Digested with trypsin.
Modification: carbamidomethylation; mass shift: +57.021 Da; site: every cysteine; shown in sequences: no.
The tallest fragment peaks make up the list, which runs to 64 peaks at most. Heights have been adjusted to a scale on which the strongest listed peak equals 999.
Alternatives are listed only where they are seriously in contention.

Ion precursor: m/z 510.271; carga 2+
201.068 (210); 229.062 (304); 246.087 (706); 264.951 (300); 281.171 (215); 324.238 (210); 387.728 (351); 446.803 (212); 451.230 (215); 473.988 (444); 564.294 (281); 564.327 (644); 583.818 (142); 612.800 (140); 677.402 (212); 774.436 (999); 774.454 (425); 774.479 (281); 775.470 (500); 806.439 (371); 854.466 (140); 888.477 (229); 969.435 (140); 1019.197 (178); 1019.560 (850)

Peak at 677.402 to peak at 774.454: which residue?
They sit 97.052 apart, and that matches proline (P) (residue mass 97.053).

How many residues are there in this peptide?
Residue count: 8.

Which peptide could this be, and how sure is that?
MNPLIFER
Confidence: 0.99

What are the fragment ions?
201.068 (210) none; 229.062 (304) b2-NH3+; 246.087 (706) b2+; 264.951 (300) none; 281.171 (215) none; 324.238 (210) none; 387.728 (351) y6++; 446.803 (212) none; 451.230 (215) y3+; 473.988 (444) none; 564.294 (281) none; 564.327 (644) none; 583.818 (142) none; 612.800 (140) none; 677.402 (212) y5+; 774.436 (999) none; 774.454 (425) y6+; 774.479 (281) none; 775.470 (500) none; 806.439 (371) none; 854.466 (140) none; 888.477 (229) y7+; 969.435 (140) none; 1019.197 (178) none; 1019.560 (850) none

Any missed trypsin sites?
Zero.

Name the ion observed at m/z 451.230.
Peak m/z 451.230 -> y3+: the last 3 residues (FER), charge 1+.